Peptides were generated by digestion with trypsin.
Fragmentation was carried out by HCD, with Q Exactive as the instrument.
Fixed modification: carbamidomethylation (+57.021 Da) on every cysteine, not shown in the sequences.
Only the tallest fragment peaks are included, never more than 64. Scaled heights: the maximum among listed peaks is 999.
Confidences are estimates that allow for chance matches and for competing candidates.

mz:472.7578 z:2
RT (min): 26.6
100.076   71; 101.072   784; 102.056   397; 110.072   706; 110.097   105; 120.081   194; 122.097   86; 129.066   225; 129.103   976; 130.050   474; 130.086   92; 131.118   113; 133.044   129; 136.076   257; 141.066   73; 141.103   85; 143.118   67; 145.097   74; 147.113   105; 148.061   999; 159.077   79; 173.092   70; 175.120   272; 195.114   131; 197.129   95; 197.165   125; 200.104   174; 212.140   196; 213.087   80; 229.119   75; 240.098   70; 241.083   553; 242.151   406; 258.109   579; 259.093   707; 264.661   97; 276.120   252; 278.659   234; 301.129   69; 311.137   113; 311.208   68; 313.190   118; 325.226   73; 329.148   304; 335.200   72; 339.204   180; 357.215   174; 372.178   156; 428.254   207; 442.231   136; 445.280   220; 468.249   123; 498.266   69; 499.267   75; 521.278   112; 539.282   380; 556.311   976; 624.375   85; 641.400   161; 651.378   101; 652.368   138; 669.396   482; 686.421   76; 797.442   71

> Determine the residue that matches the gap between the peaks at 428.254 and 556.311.
Here the gap is 128.057, a match for glutamine (Q) with its residue mass of 128.059.

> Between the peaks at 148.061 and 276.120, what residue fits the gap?
The separation is 128.059, consistent with glutamine (Q) at residue mass 128.059.

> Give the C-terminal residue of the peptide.
Glutamate, E.

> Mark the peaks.
y1 +E (148.061), y2 +Q (276.120), b3 +KVE (357.215), b4 +A (428.254), b5 +Q (556.311), b5^2 (278.659), b6 +L (669.396), b6^2 (335.200), y1-18 (130.050), y2-18 (258.109), y2-17 (259.093), y3-17 (372.178), b3-18 (339.204), b5-17 (539.282), b6-18 (651.378), b6-17 (652.368), a6 (641.400), AQ internal (200.104), VE internal (229.119), QL internal (242.151), EAQ-18 internal (311.137), AQL internal (313.190), EAQ internal (329.148), EAQL internal (442.231), imm. Q (101.072), imm. E (102.056)

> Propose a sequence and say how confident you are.
KVEAQLQE
P(correct): 99%

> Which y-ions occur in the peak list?
y1 and y2.